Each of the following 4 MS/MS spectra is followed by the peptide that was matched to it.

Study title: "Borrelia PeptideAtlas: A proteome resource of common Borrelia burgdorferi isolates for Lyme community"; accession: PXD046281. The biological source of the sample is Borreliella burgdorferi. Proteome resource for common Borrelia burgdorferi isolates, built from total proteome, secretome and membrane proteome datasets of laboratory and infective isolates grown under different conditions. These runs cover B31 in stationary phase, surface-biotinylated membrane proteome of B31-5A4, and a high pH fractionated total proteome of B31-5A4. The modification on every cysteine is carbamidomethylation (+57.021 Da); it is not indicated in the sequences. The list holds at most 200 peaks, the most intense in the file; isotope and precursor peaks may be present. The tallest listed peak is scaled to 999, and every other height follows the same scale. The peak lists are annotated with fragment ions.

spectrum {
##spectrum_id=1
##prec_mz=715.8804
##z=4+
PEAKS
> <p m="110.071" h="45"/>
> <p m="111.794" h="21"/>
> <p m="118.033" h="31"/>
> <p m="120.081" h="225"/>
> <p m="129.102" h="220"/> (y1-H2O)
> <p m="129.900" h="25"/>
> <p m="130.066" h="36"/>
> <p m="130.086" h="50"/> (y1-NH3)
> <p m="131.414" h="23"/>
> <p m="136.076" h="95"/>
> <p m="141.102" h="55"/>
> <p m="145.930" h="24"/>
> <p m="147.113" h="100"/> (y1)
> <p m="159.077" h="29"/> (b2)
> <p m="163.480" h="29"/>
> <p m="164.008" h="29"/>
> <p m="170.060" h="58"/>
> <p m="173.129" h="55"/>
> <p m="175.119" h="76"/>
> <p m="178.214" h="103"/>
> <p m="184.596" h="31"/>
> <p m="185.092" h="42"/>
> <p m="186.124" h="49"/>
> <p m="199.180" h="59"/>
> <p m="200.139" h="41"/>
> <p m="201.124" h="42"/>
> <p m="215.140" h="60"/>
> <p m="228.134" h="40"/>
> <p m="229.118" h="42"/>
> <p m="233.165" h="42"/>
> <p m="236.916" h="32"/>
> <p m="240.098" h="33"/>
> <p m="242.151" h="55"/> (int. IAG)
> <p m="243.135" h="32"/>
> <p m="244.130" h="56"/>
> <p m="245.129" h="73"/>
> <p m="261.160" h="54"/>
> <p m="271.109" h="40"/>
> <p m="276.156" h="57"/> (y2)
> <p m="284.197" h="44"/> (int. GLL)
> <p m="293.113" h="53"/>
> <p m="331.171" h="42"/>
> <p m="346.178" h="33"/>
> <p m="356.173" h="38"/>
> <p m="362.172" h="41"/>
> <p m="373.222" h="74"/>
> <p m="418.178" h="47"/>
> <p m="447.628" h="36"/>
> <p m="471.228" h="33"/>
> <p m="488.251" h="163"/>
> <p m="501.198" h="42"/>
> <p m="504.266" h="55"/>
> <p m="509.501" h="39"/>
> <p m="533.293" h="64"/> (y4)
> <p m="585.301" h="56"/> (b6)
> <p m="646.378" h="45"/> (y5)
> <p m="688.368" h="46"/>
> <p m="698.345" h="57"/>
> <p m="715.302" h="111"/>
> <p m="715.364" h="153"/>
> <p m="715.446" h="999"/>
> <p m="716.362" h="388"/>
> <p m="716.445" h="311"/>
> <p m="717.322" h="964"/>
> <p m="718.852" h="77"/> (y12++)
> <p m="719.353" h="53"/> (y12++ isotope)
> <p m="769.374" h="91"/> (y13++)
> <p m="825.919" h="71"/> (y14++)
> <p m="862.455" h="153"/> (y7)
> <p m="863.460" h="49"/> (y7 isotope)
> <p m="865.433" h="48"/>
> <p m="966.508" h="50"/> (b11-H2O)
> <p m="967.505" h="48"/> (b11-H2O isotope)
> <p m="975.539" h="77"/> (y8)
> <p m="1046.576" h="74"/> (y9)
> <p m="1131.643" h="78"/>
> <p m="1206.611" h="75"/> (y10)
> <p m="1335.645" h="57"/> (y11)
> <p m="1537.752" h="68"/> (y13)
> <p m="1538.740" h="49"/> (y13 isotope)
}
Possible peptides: {"SALQNAASIAGLLLTTECAITDIKEEK": "99%"}
Mods: only the fixed ones
Monoisotopic mass: 2859.4899 Da
Backbone bonds with an ion: 14 of 26
Stretches of unproven order: S1-A2, L3-A6, A7-L13, T21-D22, K24-E25

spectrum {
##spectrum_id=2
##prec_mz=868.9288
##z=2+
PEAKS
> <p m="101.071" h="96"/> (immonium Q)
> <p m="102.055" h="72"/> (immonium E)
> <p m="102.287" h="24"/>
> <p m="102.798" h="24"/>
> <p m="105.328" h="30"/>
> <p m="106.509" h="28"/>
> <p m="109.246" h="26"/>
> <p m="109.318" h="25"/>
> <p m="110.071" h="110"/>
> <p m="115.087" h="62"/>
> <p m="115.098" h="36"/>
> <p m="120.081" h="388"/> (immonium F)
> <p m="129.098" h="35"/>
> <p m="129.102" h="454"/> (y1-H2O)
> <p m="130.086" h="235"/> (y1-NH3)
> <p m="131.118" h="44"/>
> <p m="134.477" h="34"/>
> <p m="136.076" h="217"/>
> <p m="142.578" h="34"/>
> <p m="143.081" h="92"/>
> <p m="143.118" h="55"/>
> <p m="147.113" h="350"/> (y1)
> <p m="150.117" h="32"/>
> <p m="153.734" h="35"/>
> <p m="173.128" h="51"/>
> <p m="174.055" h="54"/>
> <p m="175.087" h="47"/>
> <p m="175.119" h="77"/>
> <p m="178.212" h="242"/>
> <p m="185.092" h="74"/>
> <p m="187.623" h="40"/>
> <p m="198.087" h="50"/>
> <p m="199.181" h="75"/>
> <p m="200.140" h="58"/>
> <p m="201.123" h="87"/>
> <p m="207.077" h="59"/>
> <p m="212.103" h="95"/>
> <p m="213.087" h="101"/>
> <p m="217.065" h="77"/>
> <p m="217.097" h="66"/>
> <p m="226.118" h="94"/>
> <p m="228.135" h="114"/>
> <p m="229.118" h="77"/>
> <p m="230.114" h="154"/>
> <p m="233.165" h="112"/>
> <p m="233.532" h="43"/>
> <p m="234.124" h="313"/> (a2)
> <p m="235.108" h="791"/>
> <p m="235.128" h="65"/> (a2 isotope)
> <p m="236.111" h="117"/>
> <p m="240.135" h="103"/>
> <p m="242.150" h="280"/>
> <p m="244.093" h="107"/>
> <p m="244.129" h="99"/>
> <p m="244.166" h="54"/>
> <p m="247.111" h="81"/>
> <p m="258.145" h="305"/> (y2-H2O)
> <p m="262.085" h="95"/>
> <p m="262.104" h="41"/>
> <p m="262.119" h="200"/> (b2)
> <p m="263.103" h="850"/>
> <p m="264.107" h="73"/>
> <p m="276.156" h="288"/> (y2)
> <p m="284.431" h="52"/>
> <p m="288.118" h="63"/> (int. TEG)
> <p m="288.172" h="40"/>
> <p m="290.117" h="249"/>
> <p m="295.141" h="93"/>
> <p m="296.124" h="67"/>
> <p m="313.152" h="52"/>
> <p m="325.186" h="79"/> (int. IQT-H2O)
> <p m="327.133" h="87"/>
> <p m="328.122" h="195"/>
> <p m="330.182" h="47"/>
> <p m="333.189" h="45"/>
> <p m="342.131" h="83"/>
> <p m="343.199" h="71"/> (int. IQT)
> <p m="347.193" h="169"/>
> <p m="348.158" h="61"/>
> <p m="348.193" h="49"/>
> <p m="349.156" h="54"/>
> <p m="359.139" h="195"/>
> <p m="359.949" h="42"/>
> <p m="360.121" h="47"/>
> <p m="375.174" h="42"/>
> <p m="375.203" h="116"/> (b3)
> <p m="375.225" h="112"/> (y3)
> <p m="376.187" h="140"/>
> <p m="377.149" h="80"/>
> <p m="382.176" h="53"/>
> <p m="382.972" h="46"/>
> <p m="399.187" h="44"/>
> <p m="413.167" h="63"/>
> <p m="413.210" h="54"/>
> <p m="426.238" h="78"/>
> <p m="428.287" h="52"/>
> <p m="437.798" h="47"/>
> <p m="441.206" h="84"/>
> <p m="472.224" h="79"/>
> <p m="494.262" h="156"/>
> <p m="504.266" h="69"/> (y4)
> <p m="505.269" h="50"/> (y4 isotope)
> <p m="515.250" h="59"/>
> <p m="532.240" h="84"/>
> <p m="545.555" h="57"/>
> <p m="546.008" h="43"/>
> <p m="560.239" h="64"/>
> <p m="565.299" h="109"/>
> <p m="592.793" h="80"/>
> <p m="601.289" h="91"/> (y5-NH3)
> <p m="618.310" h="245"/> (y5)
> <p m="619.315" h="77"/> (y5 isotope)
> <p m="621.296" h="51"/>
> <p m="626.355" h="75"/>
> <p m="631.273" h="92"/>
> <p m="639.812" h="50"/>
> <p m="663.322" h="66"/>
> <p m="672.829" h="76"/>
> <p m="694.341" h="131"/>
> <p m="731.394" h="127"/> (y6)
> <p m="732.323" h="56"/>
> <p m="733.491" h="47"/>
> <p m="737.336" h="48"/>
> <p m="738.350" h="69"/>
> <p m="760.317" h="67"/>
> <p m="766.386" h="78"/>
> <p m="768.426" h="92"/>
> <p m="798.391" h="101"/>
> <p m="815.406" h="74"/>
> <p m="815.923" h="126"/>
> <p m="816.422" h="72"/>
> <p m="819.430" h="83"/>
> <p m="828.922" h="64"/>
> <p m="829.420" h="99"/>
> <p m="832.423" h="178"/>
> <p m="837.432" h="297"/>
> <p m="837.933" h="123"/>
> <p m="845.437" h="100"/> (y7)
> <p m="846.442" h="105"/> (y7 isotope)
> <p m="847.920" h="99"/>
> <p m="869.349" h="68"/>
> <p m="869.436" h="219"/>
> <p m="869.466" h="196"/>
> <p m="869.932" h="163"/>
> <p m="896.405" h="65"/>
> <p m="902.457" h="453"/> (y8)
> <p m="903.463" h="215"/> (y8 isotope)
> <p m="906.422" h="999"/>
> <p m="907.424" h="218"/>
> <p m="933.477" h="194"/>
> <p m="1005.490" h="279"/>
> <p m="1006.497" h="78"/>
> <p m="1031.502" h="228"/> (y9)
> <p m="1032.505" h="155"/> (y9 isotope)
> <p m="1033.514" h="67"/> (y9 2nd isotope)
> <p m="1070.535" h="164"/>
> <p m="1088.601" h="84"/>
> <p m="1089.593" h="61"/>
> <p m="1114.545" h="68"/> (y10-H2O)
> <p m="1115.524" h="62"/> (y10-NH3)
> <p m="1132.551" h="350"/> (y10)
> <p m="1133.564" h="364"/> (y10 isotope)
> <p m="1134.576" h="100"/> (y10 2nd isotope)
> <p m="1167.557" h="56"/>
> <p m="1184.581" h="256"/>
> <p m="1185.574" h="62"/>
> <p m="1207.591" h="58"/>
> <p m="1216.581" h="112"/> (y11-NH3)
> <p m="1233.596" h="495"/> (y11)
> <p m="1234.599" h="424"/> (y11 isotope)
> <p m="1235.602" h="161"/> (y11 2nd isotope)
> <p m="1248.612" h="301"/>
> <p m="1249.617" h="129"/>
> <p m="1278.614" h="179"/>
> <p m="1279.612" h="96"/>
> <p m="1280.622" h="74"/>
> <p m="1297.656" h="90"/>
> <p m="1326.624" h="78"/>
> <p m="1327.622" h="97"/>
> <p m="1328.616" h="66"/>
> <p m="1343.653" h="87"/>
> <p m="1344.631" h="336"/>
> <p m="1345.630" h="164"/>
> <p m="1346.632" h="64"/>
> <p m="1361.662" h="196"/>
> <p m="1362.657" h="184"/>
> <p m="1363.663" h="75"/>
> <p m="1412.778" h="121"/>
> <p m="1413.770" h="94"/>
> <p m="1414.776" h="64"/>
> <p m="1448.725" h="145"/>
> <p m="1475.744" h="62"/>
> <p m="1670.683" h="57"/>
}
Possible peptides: {"NFIQTTEGNLNEVEK with an M+1 precursor": "90%"}
Mods: none
Monoisotopic mass: 1734.8424 Da
Backbone bonds with an ion: 13 of 14
Stretches of unproven order: N1-F2

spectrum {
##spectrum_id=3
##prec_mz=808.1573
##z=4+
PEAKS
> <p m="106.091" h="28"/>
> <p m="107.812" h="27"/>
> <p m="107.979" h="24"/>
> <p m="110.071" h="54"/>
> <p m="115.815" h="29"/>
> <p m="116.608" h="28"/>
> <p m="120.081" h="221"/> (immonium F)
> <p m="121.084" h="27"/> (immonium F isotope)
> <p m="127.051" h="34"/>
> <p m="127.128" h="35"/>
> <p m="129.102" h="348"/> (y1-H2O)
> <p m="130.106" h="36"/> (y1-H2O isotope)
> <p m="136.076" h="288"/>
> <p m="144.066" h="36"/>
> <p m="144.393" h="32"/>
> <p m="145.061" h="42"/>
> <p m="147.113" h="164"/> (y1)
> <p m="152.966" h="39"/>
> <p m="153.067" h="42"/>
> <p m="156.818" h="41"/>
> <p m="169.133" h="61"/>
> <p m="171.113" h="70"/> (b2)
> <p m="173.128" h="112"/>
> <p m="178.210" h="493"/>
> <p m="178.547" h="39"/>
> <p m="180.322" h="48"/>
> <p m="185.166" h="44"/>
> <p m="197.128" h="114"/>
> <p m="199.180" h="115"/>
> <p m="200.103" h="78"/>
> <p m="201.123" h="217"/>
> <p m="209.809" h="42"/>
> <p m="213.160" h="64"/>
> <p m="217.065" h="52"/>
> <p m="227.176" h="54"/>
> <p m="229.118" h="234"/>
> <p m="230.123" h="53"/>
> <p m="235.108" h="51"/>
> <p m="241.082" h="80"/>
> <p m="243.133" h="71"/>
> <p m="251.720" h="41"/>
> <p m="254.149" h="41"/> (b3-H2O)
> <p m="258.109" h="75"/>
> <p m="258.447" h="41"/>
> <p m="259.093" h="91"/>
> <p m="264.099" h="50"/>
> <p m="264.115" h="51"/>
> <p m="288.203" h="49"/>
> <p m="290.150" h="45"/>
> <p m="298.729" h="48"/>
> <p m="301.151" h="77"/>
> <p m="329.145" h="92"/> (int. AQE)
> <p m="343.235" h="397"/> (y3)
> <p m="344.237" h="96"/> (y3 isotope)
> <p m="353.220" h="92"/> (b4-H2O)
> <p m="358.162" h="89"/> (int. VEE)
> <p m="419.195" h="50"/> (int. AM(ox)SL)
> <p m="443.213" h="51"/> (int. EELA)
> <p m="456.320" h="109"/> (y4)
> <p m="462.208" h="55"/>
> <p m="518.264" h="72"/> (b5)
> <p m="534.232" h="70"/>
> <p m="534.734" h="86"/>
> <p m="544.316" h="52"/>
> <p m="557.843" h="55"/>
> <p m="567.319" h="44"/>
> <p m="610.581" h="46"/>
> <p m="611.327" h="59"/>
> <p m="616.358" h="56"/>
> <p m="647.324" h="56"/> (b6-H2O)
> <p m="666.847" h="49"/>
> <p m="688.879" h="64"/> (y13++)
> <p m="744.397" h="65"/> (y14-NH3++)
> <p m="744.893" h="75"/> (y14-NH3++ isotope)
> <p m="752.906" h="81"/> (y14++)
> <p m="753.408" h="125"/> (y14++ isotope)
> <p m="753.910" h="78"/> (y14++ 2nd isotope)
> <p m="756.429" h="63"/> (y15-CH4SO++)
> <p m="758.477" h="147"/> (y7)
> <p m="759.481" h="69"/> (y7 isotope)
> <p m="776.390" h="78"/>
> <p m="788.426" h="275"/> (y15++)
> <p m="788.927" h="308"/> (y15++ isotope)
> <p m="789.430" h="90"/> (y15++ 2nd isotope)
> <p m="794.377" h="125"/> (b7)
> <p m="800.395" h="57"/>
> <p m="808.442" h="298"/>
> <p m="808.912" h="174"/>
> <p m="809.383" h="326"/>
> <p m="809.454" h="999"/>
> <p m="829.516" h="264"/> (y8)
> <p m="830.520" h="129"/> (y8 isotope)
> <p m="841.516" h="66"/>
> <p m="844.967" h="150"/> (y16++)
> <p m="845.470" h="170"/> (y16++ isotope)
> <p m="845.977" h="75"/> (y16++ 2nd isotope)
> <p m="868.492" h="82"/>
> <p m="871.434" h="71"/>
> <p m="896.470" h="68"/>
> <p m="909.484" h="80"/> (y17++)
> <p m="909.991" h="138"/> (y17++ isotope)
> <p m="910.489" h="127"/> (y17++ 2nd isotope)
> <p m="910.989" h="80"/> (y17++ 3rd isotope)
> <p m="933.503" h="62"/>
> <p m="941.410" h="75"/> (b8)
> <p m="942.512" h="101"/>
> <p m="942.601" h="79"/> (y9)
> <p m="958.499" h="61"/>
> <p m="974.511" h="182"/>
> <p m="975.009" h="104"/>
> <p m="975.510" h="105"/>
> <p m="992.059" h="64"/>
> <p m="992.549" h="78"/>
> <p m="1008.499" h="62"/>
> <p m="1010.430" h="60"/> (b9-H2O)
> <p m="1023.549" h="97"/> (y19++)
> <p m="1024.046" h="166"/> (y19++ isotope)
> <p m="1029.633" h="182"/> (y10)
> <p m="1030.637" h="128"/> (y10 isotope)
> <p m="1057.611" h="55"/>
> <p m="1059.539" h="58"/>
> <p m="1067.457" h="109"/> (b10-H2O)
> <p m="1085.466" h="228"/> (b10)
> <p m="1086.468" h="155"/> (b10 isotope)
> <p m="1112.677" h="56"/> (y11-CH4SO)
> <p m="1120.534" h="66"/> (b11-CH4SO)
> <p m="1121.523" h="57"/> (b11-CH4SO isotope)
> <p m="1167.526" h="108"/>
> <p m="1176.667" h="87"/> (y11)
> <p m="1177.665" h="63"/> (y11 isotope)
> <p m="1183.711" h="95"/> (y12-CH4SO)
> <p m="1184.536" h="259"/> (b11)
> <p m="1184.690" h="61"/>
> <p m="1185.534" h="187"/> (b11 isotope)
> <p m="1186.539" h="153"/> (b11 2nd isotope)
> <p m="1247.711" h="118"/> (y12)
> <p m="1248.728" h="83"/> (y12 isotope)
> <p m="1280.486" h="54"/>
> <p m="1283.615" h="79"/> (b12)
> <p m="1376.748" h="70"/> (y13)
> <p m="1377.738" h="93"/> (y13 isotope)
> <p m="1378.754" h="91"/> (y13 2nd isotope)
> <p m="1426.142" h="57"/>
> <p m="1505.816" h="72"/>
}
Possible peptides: {"LGTVM(ox)FEM(ox)SGVVEELAQEAM(ox)SLASSKLPVK": "99%"}
Mods: oxidation on M5, oxidation on M8 and oxidation on M20
Monoisotopic mass: 3228.5968 Da
Backbone bonds with an ion: 21 of 29
Stretches of unproven order: L1-G2, T3-M5, F6-E7, S9-G10, S24-K26, P28-V29

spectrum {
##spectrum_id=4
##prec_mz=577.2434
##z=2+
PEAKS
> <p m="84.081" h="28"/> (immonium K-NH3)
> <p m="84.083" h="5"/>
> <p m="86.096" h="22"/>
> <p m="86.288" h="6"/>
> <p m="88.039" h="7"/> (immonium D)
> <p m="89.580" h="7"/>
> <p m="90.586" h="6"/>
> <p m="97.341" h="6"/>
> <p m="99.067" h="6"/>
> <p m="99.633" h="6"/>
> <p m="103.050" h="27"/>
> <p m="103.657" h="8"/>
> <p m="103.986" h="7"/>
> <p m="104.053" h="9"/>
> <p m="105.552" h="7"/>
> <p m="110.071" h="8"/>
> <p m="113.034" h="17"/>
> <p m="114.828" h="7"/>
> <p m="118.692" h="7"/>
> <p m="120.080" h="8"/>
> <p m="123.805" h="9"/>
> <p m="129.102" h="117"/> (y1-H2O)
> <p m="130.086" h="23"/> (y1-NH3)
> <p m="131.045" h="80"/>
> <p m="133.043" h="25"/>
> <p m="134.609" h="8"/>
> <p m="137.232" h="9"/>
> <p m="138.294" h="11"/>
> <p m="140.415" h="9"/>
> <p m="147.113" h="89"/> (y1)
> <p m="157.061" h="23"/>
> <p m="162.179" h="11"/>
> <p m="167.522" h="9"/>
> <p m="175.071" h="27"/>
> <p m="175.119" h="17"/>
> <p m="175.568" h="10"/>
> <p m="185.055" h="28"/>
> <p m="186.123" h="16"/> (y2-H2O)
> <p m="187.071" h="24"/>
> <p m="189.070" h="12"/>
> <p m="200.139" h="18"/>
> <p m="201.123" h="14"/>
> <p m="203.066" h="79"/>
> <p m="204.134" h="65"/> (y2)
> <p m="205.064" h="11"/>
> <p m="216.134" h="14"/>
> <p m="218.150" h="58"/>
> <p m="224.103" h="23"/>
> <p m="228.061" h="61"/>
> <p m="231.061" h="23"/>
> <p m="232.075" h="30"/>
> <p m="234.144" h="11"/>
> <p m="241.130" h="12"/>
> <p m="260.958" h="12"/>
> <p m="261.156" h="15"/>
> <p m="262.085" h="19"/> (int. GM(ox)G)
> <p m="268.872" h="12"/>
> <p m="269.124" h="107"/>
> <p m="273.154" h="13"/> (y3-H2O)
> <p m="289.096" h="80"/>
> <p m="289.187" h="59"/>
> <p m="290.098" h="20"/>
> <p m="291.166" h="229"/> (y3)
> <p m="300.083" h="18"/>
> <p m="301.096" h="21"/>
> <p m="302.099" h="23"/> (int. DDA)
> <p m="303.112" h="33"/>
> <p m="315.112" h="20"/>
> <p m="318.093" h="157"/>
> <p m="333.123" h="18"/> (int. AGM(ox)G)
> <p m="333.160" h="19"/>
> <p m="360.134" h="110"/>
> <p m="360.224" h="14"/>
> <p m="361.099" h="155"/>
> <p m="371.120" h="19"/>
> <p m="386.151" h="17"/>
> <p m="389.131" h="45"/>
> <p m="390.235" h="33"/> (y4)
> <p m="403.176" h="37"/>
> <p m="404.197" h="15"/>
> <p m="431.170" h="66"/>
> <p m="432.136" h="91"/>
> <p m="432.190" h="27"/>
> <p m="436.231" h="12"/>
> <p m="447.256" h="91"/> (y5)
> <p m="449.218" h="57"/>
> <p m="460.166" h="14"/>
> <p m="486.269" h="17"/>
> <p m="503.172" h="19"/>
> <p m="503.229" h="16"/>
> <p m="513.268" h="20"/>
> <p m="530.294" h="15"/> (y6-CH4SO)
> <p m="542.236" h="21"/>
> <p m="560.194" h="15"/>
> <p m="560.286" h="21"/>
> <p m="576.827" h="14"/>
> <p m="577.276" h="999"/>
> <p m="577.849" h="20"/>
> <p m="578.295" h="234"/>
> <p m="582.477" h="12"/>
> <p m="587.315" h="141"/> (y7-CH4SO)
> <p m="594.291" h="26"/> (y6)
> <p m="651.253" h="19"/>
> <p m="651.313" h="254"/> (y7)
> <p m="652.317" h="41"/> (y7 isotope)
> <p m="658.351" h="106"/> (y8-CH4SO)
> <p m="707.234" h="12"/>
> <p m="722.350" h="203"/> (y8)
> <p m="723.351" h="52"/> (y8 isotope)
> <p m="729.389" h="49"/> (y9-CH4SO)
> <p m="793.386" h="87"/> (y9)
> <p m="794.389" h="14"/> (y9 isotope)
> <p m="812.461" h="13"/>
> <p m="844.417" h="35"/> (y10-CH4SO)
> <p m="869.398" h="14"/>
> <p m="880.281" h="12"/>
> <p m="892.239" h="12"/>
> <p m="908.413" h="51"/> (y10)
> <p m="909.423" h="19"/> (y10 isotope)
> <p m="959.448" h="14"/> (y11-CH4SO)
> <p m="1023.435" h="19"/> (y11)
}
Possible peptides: {"(ac)-SDDAAGM(ox)GVSGK with an M+1 precursor": "90%"}
Mods: acetylation on the N-terminus and oxidation on M7
Monoisotopic mass: 1151.4765 Da
Backbone bonds with an ion: 11 of 11
Stretches of unproven order: none